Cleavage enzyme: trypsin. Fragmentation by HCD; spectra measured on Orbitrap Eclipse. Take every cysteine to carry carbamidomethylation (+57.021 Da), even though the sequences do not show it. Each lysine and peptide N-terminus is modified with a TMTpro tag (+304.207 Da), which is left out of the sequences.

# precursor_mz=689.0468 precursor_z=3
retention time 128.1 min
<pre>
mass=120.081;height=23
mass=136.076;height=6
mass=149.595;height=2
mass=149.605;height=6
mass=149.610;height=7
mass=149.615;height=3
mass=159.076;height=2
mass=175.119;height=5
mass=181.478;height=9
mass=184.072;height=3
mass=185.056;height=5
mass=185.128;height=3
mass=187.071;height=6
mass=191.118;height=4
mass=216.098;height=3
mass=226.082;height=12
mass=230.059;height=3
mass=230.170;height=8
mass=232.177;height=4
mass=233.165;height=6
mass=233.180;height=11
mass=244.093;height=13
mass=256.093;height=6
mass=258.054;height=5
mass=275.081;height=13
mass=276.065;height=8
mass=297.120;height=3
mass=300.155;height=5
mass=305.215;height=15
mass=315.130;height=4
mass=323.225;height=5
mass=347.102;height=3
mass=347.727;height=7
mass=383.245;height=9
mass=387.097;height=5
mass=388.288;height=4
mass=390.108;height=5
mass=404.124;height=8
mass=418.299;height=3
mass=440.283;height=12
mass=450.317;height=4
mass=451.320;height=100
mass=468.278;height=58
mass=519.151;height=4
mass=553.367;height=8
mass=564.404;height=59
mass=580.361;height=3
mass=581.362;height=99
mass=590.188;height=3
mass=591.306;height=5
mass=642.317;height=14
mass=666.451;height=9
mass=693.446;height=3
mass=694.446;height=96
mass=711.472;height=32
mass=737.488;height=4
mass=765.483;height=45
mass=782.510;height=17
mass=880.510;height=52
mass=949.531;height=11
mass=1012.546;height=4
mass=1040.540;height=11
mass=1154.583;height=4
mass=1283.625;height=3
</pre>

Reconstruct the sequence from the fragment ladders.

The precursor is at m/z 689.0468, its charge is 3+, and its neutral mass is 2064.119 Da.

y ladder from the C-terminus, baseline water + proton = 19.018:
y1 451.320: +432.302 = K(+304.21)
y2 564.404: +113.084 = L/I
y3 711.472: +147.068 = F
y4 782.510: +71.038 = A
MH+ - last y ion: 1282.62 = unidentified residues

b series, N-terminal end first, starting from the mass of a proton (1.007):
b1 468.278: +467.271 = Y with the terminal +304.21
b2 581.362: +113.084 = L/I
b3 694.446: +113.084 = L/I
b4 765.483: +71.037 = A
b5 880.510: +115.027 = D
b6 1040.540: +160.030 = C(+57.02)
b7 1154.583: +114.043 = N
b8 1283.625: +129.042 = E

Spectrum assigned to YLLADCNEAFIK (calc. 2064.121 Da). Note that the steps do not separate L from I.

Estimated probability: 0.99
Fragment ions:
| m/z | ion |
|---|---|
| 451.32 | y1 |
| 581.36 | b2 |
| 694.45 | b3 |
| 564.40 | y2 |
| 468.28 | b1 |
| 880.51 | b5 |
| 765.48 | b4 |
| 711.47 | y3 |
| 120.08 | Imm-F |
| 782.51 | y4 |
| 305.22 | intact tag |
| 642.32 | y8-NH3 2+ |
| 275.08 | CN internal |
| 244.09 | NE internal |
| 440.28 | a1 |
| 226.08 | NE-H2O internal |
| 1040.54 | b6 |
| 666.45 | a3 |
| 383.25 | y4-NH3 2+ |
| 404.12 | CNE internal |
| 276.07 | DC internal |
| 553.37 | a2 |
| 347.73 | y3-NH3 2+ |
| 136.08 | Imm-Y |
| 187.07 | AD internal |
| 300.16 | LAD internal |
| 390.11 | DCN internal |
| 1154.58 | b7 |
| 1012.55 | a6 |
| 737.49 | a4 |
| 315.13 | NEA internal |
| 519.15 | DCNE internal |
| 216.10 | NE-CO internal |
| 1283.63 | b8 |
| 297.12 | NEA-H2O internal |
| 347.10 | ADC internal |
| 185.13 | LA internal |
| 159.08 | AD-CO internal |